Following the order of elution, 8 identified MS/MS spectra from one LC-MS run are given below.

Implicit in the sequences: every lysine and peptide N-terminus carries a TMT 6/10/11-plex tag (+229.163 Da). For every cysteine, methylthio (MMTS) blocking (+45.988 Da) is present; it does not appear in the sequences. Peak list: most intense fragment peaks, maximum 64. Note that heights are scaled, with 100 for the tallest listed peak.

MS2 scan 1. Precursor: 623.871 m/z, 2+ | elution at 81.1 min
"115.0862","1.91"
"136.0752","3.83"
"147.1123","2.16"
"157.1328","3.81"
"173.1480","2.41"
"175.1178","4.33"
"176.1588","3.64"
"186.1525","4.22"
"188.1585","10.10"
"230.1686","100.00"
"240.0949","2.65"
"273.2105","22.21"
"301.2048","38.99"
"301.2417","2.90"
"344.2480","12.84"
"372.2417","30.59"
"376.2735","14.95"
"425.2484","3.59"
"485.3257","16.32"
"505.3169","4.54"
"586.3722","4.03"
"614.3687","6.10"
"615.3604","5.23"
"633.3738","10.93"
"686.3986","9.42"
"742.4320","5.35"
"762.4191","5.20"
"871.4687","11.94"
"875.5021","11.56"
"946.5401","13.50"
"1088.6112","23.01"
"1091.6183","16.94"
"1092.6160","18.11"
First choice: AALEQEK
Estimated probability: 99%
Other possibilities: none in contention
Calculated monoisotopic mass: 1245.7334 Da
Interpreted peaks:
"115.0862","1.91" [?]
"136.0752","3.83" [?]
"147.1123","2.16" [?]
"157.1328","3.81" [?]
"173.1480","2.41" [?]
"175.1178","4.33" [?]
"176.1588","3.64" [?]
"186.1525","4.22" [?]
"188.1585","10.10" [?]
"230.1686","100.00" [intact tag]
"240.0949","2.65" [?]
"273.2105","22.21" [a1]
"301.2048","38.99" [b1]
"301.2417","2.90" [?]
"344.2480","12.84" [a2]
"372.2417","30.59" [b2]
"376.2735","14.95" [y1]
"425.2484","3.59" [?]
"485.3257","16.32" [b3]
"505.3169","4.54" [y2]
"586.3722","4.03" [a4]
"614.3687","6.10" [b4]
"615.3604","5.23" [prec-17(2+)]
"633.3738","10.93" [y3]
"686.3986","9.42" [?]
"742.4320","5.35" [b5]
"762.4191","5.20" [y4]
"871.4687","11.94" [b6]
"875.5021","11.56" [y5]
"946.5401","13.50" [y6]
"1088.6112","23.01" [?]
"1091.6183","16.94" [?]
"1092.6160","18.11" [?]

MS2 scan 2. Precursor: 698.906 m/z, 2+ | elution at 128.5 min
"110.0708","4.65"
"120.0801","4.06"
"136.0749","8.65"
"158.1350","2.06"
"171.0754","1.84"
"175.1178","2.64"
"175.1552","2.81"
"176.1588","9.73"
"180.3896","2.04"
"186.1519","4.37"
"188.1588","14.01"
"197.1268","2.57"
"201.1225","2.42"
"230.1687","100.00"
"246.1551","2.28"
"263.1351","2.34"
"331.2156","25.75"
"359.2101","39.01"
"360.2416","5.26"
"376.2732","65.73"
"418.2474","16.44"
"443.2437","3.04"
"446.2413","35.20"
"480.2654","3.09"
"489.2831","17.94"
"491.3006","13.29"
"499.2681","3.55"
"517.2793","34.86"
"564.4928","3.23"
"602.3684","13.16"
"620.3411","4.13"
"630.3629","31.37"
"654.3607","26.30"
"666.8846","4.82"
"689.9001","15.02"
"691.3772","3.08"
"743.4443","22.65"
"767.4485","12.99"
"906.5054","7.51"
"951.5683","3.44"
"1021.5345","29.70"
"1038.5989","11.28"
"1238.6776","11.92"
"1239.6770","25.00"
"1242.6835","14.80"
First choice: ESALLYDK
Estimated probability: 99%
Other possibilities: none in contention
Calculated monoisotopic mass: 1395.8015 Da
From protein: Endoplasmic reticulum aminopeptidase 1 (Erap1, Q9JJ22)
Position in protein: 318-325
Interpreted peaks:
"110.0708","4.65" [?]
"120.0801","4.06" [?]
"136.0749","8.65" [imm(Y)]
"158.1350","2.06" [?]
"171.0754","1.84" [?]
"175.1178","2.64" [?]
"175.1552","2.81" [?]
"176.1588","9.73" [?]
"180.3896","2.04" [?]
"186.1519","4.37" [?]
"188.1588","14.01" [?]
"197.1268","2.57" [?]
"201.1225","2.42" [?]
"230.1687","100.00" [intact tag]
"246.1551","2.28" [?]
"263.1351","2.34" [?]
"331.2156","25.75" [a1]
"359.2101","39.01" [b1]
"360.2416","5.26" [?]
"376.2732","65.73" [y1]
"418.2474","16.44" [a2]
"443.2437","3.04" [?]
"446.2413","35.20" [b2]
"480.2654","3.09" [?]
"489.2831","17.94" [a3]
"491.3006","13.29" [y2]
"499.2681","3.55" [b3-18]
"517.2793","34.86" [b3]
"564.4928","3.23" [?]
"602.3684","13.16" [a4]
"620.3411","4.13" [?]
"630.3629","31.37" [b4]
"654.3607","26.30" [y3]
"666.8846","4.82" [?]
"689.9001","15.02" [prec-18(2+)]
"691.3772","3.08" [?]
"743.4443","22.65" [b5]
"767.4485","12.99" [y4]
"906.5054","7.51" [b6]
"951.5683","3.44" [y6]
"1021.5345","29.70" [b7]
"1038.5989","11.28" [y7]
"1238.6776","11.92" [?]
"1239.6770","25.00" [?]
"1242.6835","14.80" [?]

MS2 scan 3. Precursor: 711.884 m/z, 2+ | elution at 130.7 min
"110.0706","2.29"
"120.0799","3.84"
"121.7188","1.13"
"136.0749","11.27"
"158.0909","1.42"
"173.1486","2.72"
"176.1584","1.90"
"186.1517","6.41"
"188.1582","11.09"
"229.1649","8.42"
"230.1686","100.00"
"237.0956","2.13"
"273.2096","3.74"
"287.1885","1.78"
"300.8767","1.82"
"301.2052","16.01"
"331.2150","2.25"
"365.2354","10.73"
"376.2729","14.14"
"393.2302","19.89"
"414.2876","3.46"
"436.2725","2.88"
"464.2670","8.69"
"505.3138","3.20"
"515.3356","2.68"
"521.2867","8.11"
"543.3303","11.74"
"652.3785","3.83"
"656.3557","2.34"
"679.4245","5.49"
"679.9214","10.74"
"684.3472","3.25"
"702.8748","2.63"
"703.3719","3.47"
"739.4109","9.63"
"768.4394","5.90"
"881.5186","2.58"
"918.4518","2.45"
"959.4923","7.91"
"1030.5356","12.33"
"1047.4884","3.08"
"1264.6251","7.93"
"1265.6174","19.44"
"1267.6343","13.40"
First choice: YAGYSFEK
Estimated probability: 99%
Other possibilities: none in contention
Calculated monoisotopic mass: 1421.7597 Da
Interpreted peaks:
"110.0706","2.29" [?]
"120.0799","3.84" [imm(F)]
"121.7188","1.13" [?]
"136.0749","11.27" [imm(Y)]
"158.0909","1.42" [?]
"173.1486","2.72" [?]
"176.1584","1.90" [?]
"186.1517","6.41" [?]
"188.1582","11.09" [?]
"229.1649","8.42" [?]
"230.1686","100.00" [intact tag]
"237.0956","2.13" [?]
"273.2096","3.74" [?]
"287.1885","1.78" [?]
"300.8767","1.82" [?]
"301.2052","16.01" [?]
"331.2150","2.25" [?]
"365.2354","10.73" [a1]
"376.2729","14.14" [y1]
"393.2302","19.89" [b1]
"414.2876","3.46" [?]
"436.2725","2.88" [a2]
"464.2670","8.69" [b2]
"505.3138","3.20" [y2]
"515.3356","2.68" [?]
"521.2867","8.11" [b3]
"543.3303","11.74" [?]
"652.3785","3.83" [y3]
"656.3557","2.34" [a4]
"679.4245","5.49" [?]
"679.9214","10.74" [?]
"684.3472","3.25" [b4]
"702.8748","2.63" [prec-18(2+)]
"703.3719","3.47" [prec-17(2+)]
"739.4109","9.63" [y4]
"768.4394","5.90" [?]
"881.5186","2.58" [?]
"918.4518","2.45" [b6]
"959.4923","7.91" [y6]
"1030.5356","12.33" [y7]
"1047.4884","3.08" [b7]
"1264.6251","7.93" [?]
"1265.6174","19.44" [?]
"1267.6343","13.40" [?]

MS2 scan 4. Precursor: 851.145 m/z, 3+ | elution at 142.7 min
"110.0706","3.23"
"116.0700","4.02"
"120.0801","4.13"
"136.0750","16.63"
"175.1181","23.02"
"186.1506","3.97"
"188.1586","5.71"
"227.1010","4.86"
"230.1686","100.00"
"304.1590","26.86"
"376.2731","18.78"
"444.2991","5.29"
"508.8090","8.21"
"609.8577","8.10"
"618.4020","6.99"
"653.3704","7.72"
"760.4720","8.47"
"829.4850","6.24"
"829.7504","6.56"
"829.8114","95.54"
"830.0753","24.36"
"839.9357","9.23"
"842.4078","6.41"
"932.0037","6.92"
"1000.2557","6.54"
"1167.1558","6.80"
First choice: GSLGKDTTSPM(ox)ELAALEK
Estimated probability: 90%
Other possibilities: none in contention
Calculated monoisotopic mass: 2550.4183 Da
Interpreted peaks:
"110.0706","3.23" [?]
"116.0700","4.02" [?]
"120.0801","4.13" [?]
"136.0750","16.63" [?]
"175.1181","23.02" [?]
"186.1506","3.97" [?]
"188.1586","5.71" [?]
"227.1010","4.86" [?]
"230.1686","100.00" [intact tag]
"304.1590","26.86" [?]
"376.2731","18.78" [y1]
"444.2991","5.29" [?]
"508.8090","8.21" [b6(2+)]
"609.8577","8.10" [b8(2+)]
"618.4020","6.99" [y3]
"653.3704","7.72" [b9(2+)]
"760.4720","8.47" [y5]
"829.4850","6.24" [?]
"829.7504","6.56" [?]
"829.8114","95.54" [prec-64(3+)]
"830.0753","24.36" [?]
"839.9357","9.23" [b12(2+)]
"842.4078","6.41" [?]
"932.0037","6.92" [b14(2+)]
"1000.2557","6.54" [?]
"1167.1558","6.80" [?]

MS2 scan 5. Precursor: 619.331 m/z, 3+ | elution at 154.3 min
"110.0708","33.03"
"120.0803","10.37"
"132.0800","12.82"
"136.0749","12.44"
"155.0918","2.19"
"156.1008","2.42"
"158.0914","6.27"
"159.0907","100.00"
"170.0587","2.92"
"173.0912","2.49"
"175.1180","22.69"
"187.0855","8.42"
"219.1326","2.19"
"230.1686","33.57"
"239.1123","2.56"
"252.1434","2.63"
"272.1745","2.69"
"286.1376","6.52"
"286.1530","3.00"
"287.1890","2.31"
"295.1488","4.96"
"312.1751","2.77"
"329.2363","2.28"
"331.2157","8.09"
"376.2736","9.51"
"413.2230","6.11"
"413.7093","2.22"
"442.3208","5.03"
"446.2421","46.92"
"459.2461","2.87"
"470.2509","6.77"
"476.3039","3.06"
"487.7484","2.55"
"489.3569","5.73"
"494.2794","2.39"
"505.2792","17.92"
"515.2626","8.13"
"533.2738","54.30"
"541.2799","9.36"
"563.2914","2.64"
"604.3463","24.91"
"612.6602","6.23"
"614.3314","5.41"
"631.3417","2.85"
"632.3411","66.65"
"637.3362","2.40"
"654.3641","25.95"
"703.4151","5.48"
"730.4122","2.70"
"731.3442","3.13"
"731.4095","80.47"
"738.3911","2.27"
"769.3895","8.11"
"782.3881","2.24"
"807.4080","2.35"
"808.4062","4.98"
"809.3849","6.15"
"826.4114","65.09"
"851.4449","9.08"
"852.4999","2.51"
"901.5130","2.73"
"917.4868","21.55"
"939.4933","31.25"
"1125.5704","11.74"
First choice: TDSVVWLGDLQTHR
Estimated probability: 99%
Other possibilities: none in contention
Calculated monoisotopic mass: 1854.9791 Da
Interpreted peaks:
"110.0708","33.03" [imm(H)]
"120.0803","10.37" [?]
"132.0800","12.82" [?]
"136.0749","12.44" [?]
"155.0918","2.19" [?]
"156.1008","2.42" [?]
"158.0914","6.27" [y1-17]
"159.0907","100.00" [imm(W)]
"170.0587","2.92" [?]
"173.0912","2.49" [?]
"175.1180","22.69" [y1]
"187.0855","8.42" [?]
"219.1326","2.19" [?]
"230.1686","33.57" [intact tag]
"239.1123","2.56" [internal TH]
"252.1434","2.63" [?]
"272.1745","2.69" [?]
"286.1376","6.52" [internal LGD]
"286.1530","3.00" [internal VW]
"287.1890","2.31" [?]
"295.1488","4.96" [y2-17]
"312.1751","2.77" [y2]
"329.2363","2.28" [?]
"331.2157","8.09" [b1]
"376.2736","9.51" [?]
"413.2230","6.11" [y3]
"413.7093","2.22" [y7(2+)]
"442.3208","5.03" [?]
"446.2421","46.92" [b2]
"459.2461","2.87" [?]
"470.2509","6.77" [y8(2+)]
"476.3039","3.06" [?]
"487.7484","2.55" [?]
"489.3569","5.73" [?]
"494.2794","2.39" [?]
"505.2792","17.92" [a3]
"515.2626","8.13" [b3-18]
"533.2738","54.30" [b3]
"541.2799","9.36" [y4]
"563.2914","2.64" [y9(2+)]
"604.3463","24.91" [a4]
"612.6602","6.23" [?]
"614.3314","5.41" [b4-18]
"631.3417","2.85" [?]
"632.3411","66.65" [b4]
"637.3362","2.40" [y5-17]
"654.3641","25.95" [y5]
"703.4151","5.48" [a5]
"730.4122","2.70" [?]
"731.3442","3.13" [?]
"731.4095","80.47" [b5]
"738.3911","2.27" [?]
"769.3895","8.11" [y6]
"782.3881","2.24" [?]
"807.4080","2.35" [?]
"808.4062","4.98" [y7-18]
"809.3849","6.15" [y7-17]
"826.4114","65.09" [y7]
"851.4449","9.08" [?]
"852.4999","2.51" [?]
"901.5130","2.73" [?]
"917.4868","21.55" [b6]
"939.4933","31.25" [y8]
"1125.5704","11.74" [y9]

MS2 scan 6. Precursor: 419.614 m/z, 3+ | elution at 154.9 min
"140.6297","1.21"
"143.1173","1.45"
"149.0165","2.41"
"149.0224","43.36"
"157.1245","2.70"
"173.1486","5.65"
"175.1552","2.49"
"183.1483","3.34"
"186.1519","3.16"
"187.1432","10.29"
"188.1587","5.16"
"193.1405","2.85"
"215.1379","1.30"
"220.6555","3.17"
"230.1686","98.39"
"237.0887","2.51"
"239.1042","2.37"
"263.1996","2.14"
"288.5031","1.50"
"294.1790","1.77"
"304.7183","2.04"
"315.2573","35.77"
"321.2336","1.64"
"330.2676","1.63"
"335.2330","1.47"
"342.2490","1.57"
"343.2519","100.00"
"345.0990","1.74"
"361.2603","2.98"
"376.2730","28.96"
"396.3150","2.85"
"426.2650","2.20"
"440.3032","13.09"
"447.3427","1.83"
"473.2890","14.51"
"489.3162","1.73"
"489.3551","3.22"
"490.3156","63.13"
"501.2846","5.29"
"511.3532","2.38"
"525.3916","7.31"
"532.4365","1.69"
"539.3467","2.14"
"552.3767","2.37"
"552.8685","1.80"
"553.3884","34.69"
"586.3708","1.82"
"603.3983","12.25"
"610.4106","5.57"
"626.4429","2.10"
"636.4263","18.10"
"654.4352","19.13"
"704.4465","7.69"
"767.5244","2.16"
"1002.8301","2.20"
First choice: LPITLNK
Estimated probability: 98%
Other possibilities: none in contention
Calculated monoisotopic mass: 1255.8270 Da
Interpreted peaks:
"140.6297","1.21" [?]
"143.1173","1.45" [?]
"149.0165","2.41" [?]
"149.0224","43.36" [?]
"157.1245","2.70" [?]
"173.1486","5.65" [?]
"175.1552","2.49" [?]
"183.1483","3.34" [?]
"186.1519","3.16" [?]
"187.1432","10.29" [internal IT-28]
"188.1587","5.16" [?]
"193.1405","2.85" [?]
"215.1379","1.30" [internal IT]
"220.6555","3.17" [?]
"230.1686","98.39" [intact tag]
"237.0887","2.51" [?]
"239.1042","2.37" [?]
"263.1996","2.14" [?]
"288.5031","1.50" [?]
"294.1790","1.77" [?]
"304.7183","2.04" [?]
"315.2573","35.77" [a1]
"321.2336","1.64" [?]
"330.2676","1.63" [?]
"335.2330","1.47" [?]
"342.2490","1.57" [?]
"343.2519","100.00" [b1]
"345.0990","1.74" [?]
"361.2603","2.98" [?]
"376.2730","28.96" [y1]
"396.3150","2.85" [?]
"426.2650","2.20" [?]
"440.3032","13.09" [b2]
"447.3427","1.83" [?]
"473.2890","14.51" [y2-17]
"489.3162","1.73" [?]
"489.3551","3.22" [?]
"490.3156","63.13" [y2]
"501.2846","5.29" [?]
"511.3532","2.38" [?]
"525.3916","7.31" [a3]
"532.4365","1.69" [?]
"539.3467","2.14" [?]
"552.3767","2.37" [?]
"552.8685","1.80" [?]
"553.3884","34.69" [b3]
"586.3708","1.82" [y3-17]
"603.3983","12.25" [y3]
"610.4106","5.57" [?]
"626.4429","2.10" [a4]
"636.4263","18.10" [b4-18]
"654.4352","19.13" [b4]
"704.4465","7.69" [y4]
"767.5244","2.16" [b5]
"1002.8301","2.20" [?]

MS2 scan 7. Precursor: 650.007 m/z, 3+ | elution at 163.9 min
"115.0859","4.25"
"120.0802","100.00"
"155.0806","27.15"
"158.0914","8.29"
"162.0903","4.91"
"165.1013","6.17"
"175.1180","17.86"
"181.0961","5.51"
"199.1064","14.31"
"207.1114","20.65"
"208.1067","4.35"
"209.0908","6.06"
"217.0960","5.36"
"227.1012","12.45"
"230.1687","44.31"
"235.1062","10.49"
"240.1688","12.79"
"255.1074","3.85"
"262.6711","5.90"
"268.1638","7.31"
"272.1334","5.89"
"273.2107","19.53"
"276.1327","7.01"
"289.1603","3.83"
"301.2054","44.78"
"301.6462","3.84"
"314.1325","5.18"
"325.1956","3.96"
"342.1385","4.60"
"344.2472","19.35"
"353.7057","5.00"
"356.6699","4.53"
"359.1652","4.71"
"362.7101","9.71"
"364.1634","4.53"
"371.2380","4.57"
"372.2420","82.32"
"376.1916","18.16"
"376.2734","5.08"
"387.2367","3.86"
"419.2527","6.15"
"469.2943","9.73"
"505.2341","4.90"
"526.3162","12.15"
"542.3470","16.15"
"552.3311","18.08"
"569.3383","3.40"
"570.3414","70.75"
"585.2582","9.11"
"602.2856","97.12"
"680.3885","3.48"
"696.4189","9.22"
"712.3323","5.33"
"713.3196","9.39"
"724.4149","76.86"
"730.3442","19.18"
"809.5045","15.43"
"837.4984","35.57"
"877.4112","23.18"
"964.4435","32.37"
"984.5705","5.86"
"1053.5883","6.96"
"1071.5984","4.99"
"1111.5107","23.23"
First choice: AAPTPGIFSFQPESNR
Estimated probability: 99%
Other possibilities: none in contention
Calculated monoisotopic mass: 1947.0053 Da
Interpreted peaks:
"115.0859","4.25" [?]
"120.0802","100.00" [imm(F)]
"155.0806","27.15" [internal PG]
"158.0914","8.29" [y1-17]
"162.0903","4.91" [?]
"165.1013","6.17" [?]
"175.1180","17.86" [y1]
"181.0961","5.51" [internal PT-18]
"199.1064","14.31" [internal PT]
"207.1114","20.65" [internal FS-28]
"208.1067","4.35" [?]
"209.0908","6.06" [internal PE-18]
"217.0960","5.36" [internal FS-18]
"227.1012","12.45" [internal PE]
"230.1687","44.31" [intact tag]
"235.1062","10.49" [internal FS]
"240.1688","12.79" [?]
"255.1074","3.85" [?]
"262.6711","5.90" [?]
"268.1638","7.31" [internal PGI]
"272.1334","5.89" [y2-17]
"273.2107","19.53" [a1]
"276.1327","7.01" [internal FQ]
"289.1603","3.83" [y2]
"301.2054","44.78" [b1]
"301.6462","3.84" [y5(2+)]
"314.1325","5.18" [internal PES]
"325.1956","3.96" [?]
"342.1385","4.60" [?]
"344.2472","19.35" [a2]
"353.7057","5.00" [?]
"356.6699","4.53" [y6-18(2+)]
"359.1652","4.71" [y3-17]
"362.7101","9.71" [?]
"364.1634","4.53" [?]
"371.2380","4.57" [?]
"372.2420","82.32" [b2]
"376.1916","18.16" [y3]
"376.2734","5.08" [?]
"387.2367","3.86" [?]
"419.2527","6.15" [?]
"469.2943","9.73" [b3]
"505.2341","4.90" [y4]
"526.3162","12.15" [?]
"542.3470","16.15" [a4]
"552.3311","18.08" [b4-18]
"569.3383","3.40" [?]
"570.3414","70.75" [b4]
"585.2582","9.11" [y5-17]
"602.2856","97.12" [y5]
"680.3885","3.48" [?]
"696.4189","9.22" [a6]
"712.3323","5.33" [y6-18]
"713.3196","9.39" [y6-17]
"724.4149","76.86" [b6]
"730.3442","19.18" [y6]
"809.5045","15.43" [a7]
"837.4984","35.57" [b7]
"877.4112","23.18" [y7]
"964.4435","32.37" [y8]
"984.5705","5.86" [b8]
"1053.5883","6.96" [b9-18]
"1071.5984","4.99" [b9]
"1111.5107","23.23" [y9]

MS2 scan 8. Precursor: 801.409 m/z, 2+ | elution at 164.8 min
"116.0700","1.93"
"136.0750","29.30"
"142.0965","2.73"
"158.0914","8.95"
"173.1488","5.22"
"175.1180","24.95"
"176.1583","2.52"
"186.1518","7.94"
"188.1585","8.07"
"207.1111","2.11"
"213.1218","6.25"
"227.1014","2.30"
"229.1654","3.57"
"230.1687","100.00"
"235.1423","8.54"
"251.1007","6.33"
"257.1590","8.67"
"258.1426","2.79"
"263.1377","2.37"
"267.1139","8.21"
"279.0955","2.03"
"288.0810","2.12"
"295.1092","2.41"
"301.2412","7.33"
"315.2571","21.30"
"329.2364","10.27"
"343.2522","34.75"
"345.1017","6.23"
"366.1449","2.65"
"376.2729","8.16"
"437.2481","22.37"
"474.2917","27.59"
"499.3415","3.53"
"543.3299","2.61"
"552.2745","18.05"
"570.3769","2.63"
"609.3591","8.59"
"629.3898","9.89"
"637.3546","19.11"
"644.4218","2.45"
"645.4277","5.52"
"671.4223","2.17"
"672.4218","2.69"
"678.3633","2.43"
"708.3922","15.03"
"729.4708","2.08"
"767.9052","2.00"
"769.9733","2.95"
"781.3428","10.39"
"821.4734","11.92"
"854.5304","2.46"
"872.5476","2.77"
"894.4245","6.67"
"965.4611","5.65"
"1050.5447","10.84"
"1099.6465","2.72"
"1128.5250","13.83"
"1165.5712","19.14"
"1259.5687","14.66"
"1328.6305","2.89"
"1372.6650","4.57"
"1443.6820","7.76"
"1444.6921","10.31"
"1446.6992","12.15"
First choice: LMYAIGGDDYVR
Estimated probability: 99%
Other possibilities: none in contention
Calculated monoisotopic mass: 1600.8122 Da
From protein: Prenylcysteine oxidase 1 (Pcyox1, Q99ML5)
Position in protein: 182-193
Interpreted peaks:
"116.0700","1.93" [?]
"136.0750","29.30" [imm(Y)]
"142.0965","2.73" [?]
"158.0914","8.95" [y1-17]
"173.1488","5.22" [?]
"175.1180","24.95" [y1]
"176.1583","2.52" [?]
"186.1518","7.94" [?]
"188.1585","8.07" [?]
"207.1111","2.11" [?]
"213.1218","6.25" [?]
"227.1014","2.30" [?]
"229.1654","3.57" [?]
"230.1687","100.00" [intact tag]
"235.1423","8.54" [internal YV-28]
"251.1007","6.33" [internal DY-28]
"257.1590","8.67" [y2-17]
"258.1426","2.79" [?]
"263.1377","2.37" [internal YV]
"267.1139","8.21" [internal MY-28]
"279.0955","2.03" [internal DY]
"288.0810","2.12" [internal GDD]
"295.1092","2.41" [internal MY]
"301.2412","7.33" [?]
"315.2571","21.30" [a1]
"329.2364","10.27" [?]
"343.2522","34.75" [b1]
"345.1017","6.23" [internal GGDD]
"366.1449","2.65" [internal MYA]
"376.2729","8.16" [?]
"437.2481","22.37" [y3]
"474.2917","27.59" [b2]
"499.3415","3.53" [?]
"543.3299","2.61" [?]
"552.2745","18.05" [y4]
"570.3769","2.63" [?]
"609.3591","8.59" [a3]
"629.3898","9.89" [?]
"637.3546","19.11" [b3]
"644.4218","2.45" [?]
"645.4277","5.52" [?]
"671.4223","2.17" [?]
"672.4218","2.69" [?]
"678.3633","2.43" [?]
"708.3922","15.03" [b4]
"729.4708","2.08" [?]
"767.9052","2.00" [?]
"769.9733","2.95" [?]
"781.3428","10.39" [y7]
"821.4734","11.92" [b5]
"854.5304","2.46" [?]
"872.5476","2.77" [?]
"894.4245","6.67" [y8]
"965.4611","5.65" [y9]
"1050.5447","10.84" [b8]
"1099.6465","2.72" [?]
"1128.5250","13.83" [y10]
"1165.5712","19.14" [b9]
"1259.5687","14.66" [y11]
"1328.6305","2.89" [b10]
"1372.6650","4.57" [?]
"1443.6820","7.76" [?]
"1444.6921","10.31" [?]
"1446.6992","12.15" [?]

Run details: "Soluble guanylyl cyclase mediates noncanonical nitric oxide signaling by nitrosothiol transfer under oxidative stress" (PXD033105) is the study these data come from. The study covers Mus musculus and Rattus norvegicus. Enzymatic digestion was performed using trypsin. Instrument of acquisition: Q Exactive HF.